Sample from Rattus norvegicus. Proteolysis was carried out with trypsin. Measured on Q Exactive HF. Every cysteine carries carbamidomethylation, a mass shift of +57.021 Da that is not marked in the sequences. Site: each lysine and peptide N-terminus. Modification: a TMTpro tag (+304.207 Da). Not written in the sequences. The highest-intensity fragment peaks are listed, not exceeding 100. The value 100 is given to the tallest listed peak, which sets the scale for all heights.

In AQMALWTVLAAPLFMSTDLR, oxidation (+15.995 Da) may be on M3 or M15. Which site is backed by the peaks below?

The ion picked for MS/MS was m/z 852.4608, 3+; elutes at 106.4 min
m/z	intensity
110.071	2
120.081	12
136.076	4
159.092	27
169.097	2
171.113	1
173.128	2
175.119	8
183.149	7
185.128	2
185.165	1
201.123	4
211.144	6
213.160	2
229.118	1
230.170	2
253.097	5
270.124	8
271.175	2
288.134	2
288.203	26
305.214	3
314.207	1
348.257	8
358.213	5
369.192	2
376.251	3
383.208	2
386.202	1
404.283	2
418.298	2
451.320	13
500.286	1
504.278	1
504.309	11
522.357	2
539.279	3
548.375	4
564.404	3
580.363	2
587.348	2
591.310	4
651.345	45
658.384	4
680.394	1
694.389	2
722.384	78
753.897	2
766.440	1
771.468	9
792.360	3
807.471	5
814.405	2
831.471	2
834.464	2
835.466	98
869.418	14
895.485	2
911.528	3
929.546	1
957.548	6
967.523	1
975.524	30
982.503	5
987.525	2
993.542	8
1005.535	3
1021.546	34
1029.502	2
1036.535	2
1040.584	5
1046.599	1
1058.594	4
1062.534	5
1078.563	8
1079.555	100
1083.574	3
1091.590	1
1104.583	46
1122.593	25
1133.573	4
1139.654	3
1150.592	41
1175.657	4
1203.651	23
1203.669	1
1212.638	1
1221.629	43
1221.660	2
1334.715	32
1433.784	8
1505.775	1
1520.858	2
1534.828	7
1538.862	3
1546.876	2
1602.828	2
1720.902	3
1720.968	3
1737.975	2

The modification resides on M3; written in full, AQM(+15.99)ALWTVLAAPLFMSTDLR. Localization to M3 is in line with b4 at 722.384, b5 at 835.466 and y9 at 1079.555; localization to M15 is not.

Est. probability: 99%
Peak assignments:
120.081,Imm-F
159.092,Imm-W
169.097,int AP
173.128,int TV-CO
175.119,y1
183.149,int PL-CO
185.128,int AL
185.165,int VL-CO
201.123,int TV
211.144,int PL
213.160,int VL
229.118,int DL
270.124,int WT-H2O
271.175,y2-NH3
288.134,int WT
288.203,y2
305.214,tag ion
314.207,int TVL
348.257,a1
358.213,int PLF
376.251,b1
386.202,y3-NH3
500.286,int LWTV
504.278,y4
504.309,b2
587.348,b3-CH4SO
591.310,y5
651.345,b3
658.384,b4-CH4SO
694.389,a4
722.384,b4
771.468,b5-CH4SO
807.471,a5
835.466,b5
869.418,y7
957.548,b6-CH4SO
982.503,y8
1021.546,b6
1058.594,b7-CH4SO
1062.534,y9-NH3
1079.555,y9
1104.583,b7-H2O
1122.593,b7
1133.573,y10-NH3
1150.592,y10
1203.651,b8-H2O
1221.629,y11
1221.660,b8
1334.715,y12
1433.784,y13
1534.828,y14
1720.902,y15